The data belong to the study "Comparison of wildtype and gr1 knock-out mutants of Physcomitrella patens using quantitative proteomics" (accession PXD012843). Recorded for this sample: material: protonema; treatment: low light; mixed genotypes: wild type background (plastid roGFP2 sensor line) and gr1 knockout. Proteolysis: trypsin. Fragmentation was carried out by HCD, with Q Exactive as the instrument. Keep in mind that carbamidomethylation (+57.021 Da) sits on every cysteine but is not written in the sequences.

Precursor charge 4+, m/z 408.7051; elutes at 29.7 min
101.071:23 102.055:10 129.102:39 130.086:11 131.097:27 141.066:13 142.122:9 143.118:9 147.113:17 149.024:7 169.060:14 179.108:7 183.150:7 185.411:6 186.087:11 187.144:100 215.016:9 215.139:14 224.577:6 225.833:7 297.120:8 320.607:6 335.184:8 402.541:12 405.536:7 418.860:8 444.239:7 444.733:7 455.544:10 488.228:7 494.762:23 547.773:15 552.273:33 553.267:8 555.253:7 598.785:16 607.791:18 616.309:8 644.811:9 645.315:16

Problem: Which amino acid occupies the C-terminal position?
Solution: It is lysine (K).

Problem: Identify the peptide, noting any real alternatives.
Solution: TIEGQDTDRTDRPK (confidence 99%)

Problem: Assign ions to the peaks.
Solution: y1 +K = 147.113, y7++ = 444.239, y8++ +T = 494.762, y9++ +D = 552.273, y10++ +Q = 616.309, y11++ +G = 644.811, b2 +TI = 215.139, y1-H2O = 129.102, y1-NH3 = 130.086, y10-NH3++ = 607.791, a2 = 187.144, GQ internal = 186.087, imm Q = 101.071, imm E = 102.055

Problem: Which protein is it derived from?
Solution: Peptidyl-prolyl cis-trans isomerase (LOC112276657, A0A2K1IG64), residues 223 to 236.

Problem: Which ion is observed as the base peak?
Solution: You are looking at a2 at m/z 187.144, which corresponds to the first 2 residues (TI), charge 1+, minus CO.